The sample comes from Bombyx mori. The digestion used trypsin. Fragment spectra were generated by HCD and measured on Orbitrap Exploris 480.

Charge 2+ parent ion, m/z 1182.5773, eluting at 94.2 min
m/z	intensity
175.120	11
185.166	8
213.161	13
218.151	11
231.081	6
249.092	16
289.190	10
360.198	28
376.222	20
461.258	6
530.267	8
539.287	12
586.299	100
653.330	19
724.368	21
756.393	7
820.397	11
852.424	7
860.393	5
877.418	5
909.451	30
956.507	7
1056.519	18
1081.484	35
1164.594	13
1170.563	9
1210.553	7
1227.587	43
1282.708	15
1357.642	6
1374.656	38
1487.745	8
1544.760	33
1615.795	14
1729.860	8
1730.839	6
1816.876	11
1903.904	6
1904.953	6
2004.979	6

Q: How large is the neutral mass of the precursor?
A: Mass (neutral) 2363.140 Da, computed as (m/z − 1.00728) × 2.

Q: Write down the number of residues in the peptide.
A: 23 amino acid residues.

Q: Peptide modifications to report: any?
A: Yes, report oxidation on M3.

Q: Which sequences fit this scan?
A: IVM(+15.99)TSSNAGLFGNFGQANYSAAK [high, 99%]

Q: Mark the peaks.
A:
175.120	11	none
185.166	8	a2+
213.161	13	b2+
218.151	11	y2+
231.081	6	internal M(+15.99)T-H2O
249.092	16	internal M(+15.99)T
289.190	10	y3+
360.198	28	b3+
376.222	20	y4+
461.258	6	none
530.267	8	b5-H2O+
539.287	12	y5+
586.299	100	none
653.330	19	y6+
724.368	21	y7+
756.393	7	b8-CH4SO+
820.397	11	b8+
852.424	7	y8+
860.393	5	b9-NH3+
877.418	5	b9+
909.451	30	y9+
956.507	7	none
1056.519	18	y10+
1081.484	35	none
1164.594	13	none
1170.563	9	y11+
1210.553	7	y12-NH3+
1227.587	43	y12+
1282.708	15	none
1357.642	6	none
1374.656	38	y13+
1487.745	8	y14+
1544.760	33	y15+
1615.795	14	y16+
1729.860	8	none
1730.839	6	none
1816.876	11	y18+
1903.904	6	y19+
1904.953	6	none
2004.979	6	none

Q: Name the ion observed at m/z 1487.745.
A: m/z 1487.745 is due to y14+, that is, the last 14 residues (LFGNFGQANYSAAK), charge 1+.

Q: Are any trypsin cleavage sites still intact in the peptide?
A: No missed cleavages.

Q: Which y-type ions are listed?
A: y2, y3, y4, y5, y6, y7, y8, y9, y10, y11, y12, y13, y14, y15, y16, y18 and y19.

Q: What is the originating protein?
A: Peroxisomal multifunctional enzyme type 2 (101745499, A0A8R2AN00), residues 144 to 166.